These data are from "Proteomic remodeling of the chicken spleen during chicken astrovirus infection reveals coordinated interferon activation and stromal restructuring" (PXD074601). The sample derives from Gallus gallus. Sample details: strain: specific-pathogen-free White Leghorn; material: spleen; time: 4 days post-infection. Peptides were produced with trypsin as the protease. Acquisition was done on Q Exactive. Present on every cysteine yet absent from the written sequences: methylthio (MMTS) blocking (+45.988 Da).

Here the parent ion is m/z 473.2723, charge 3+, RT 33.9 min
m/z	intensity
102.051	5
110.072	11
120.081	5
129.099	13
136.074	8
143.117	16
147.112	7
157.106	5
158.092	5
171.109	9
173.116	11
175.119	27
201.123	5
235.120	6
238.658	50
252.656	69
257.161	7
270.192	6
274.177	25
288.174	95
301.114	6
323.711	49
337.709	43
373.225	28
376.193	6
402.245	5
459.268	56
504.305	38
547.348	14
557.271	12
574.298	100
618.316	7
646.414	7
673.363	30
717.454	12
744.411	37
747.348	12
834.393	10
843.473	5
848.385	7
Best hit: LRPHAVAVN[Deamidated]GGAVR - 0.99
Modified residues: deamidation on N9
Monoisotopic mass: 1416.7950 Da
Explained intensity: 65%
Backbone bonds with an ion: 10 of 13
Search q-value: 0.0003
Source protein: Uncharacterized protein (SIIL, A0A8V0Y3X9)
Residues: 718-731
Order taken from the database: L1-R2, P3-H4, A12-V13
Labelled peaks:
102.051	5	?
110.072	11	imm(H)
120.081	5	?
129.099	13	?
136.074	8	?
143.117	16	?
147.112	7	?
157.106	5	?
158.092	5	y1-NH3
171.109	9	?
173.116	11	y3++
175.119	27	y1
201.123	5	?
235.120	6	internal PH
238.658	50	?
252.656	69	b4++
257.161	7	y2-NH3
270.192	6	b2
274.177	25	?
288.174	95	b5++
301.114	6	internal N[Deamidated]GGA
323.711	49	?
337.709	43	b6++
373.225	28	b7++
376.193	6	?
402.245	5	y4
459.268	56	y5
504.305	38	b4
547.348	14	?
557.271	12	y6-NH3
574.298	100	y6
618.316	7	?
646.414	7	?
673.363	30	y7
717.454	12	?
744.411	37	?
747.348	12	?
834.393	10	?
843.473	5	y9
848.385	7	?